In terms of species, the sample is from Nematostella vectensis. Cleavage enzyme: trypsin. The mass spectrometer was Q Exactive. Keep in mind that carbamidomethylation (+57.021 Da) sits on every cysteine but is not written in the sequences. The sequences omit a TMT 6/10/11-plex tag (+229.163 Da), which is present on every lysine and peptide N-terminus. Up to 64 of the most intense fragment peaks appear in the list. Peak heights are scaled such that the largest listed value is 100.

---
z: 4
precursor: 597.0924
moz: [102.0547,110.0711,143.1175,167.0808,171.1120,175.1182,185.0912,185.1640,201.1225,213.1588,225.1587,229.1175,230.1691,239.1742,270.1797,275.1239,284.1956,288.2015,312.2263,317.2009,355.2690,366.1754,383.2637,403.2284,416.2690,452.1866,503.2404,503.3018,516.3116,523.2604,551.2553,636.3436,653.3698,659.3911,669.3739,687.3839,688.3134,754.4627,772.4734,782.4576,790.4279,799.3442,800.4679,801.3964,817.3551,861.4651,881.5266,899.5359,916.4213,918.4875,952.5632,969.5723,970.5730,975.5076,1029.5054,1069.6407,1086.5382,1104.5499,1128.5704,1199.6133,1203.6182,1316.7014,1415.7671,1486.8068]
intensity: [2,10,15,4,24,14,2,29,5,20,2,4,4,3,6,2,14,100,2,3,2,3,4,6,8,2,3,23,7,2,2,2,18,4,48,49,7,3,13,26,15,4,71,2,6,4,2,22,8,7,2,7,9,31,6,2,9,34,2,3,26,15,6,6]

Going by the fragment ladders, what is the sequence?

Given a precursor m/z of 597.0924 and a charge of 4+, the neutral mass equals 2384.340 Da.

Reading from the C-terminal end, the y series starts at water plus a proton (19.018):
y1 175.1182: +156.1004 = R
y2 288.2015: +113.0833 = L/I
y3 403.2284: +115.0269 = D
y4 516.3116: +113.0832 = L/I
y5 653.3698: +137.0582 = H
y6 790.4279: +137.0581 = H
y7 861.4651: +71.0372 = A
y8 918.4875: +57.0224 = G
y9 975.5076: +57.0201 = G
y10 1104.5499: +129.0423 = E
y11 1203.6182: +99.0683 = V
y12 1316.7014: +113.0832 = L/I
y13 1415.7671: +99.0657 = V
y14 1486.8068: +71.0397 = A
From the last y ion to the intact peptide (MH+): 898.54 = a stretch of undetermined residues

b series | from N-terminus | start H+ (1.007):
b1 317.2009: +316.1936 = S with the terminal +229.16
b2 416.2690: +99.0681 = V
b3 503.3018: +87.0328 = S
b5 687.3839: +184.0821 = a gap (could be P + S, in either order)
b6 800.4679: +113.0840 = L/I
b7 899.5359: +99.0680 = V
b8 970.5730: +71.0371 = A
b9 1069.6407: +99.0677 = V

From these steps alone: SVS<184.0821>LVAVLVEGGAHHLDLR. L is written for L/I.

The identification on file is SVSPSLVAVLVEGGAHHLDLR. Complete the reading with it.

184.0821 Da is PS, whose residues add up to 184.085.
Calculated mass 2384.338 Da; observed 2384.340 Da.

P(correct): 99%
What each peak is:
102.0547 → imm(E)
110.0711 → imm(H)
143.1175 → int VA-CO
167.0808 → int SP-H2O
171.1120 → int VA
175.1182 → y1
185.0912 → int SP
185.1640 → int LV-CO
201.1225 → int SL
213.1588 → int LV
229.1175 → int VE
230.1691 → whole tag
270.1797 → int VAV
275.1239 → int HH
284.1956 → int LVA
288.2015 → y2
312.2263 → int VLV
317.2009 → b1
366.1754 → int HLD
383.2637 → int LVAV
403.2284 → y3
416.2690 → b2
503.3018 → b3
516.3116 → y4
636.3436 → y5-NH3
653.3698 → y5
659.3911 → a5
669.3739 → b5-H2O
687.3839 → b5
772.4734 → a6
782.4576 → b6-H2O
790.4279 → y6
800.4679 → b6
861.4651 → y7
881.5266 → b7-H2O
899.5359 → b7
918.4875 → y8
952.5632 → b8-H2O
970.5730 → b8
975.5076 → y9
1069.6407 → b9
1086.5382 → y10-H2O
1104.5499 → y10
1203.6182 → y11
1316.7014 → y12
1415.7671 → y13
1486.8068 → y14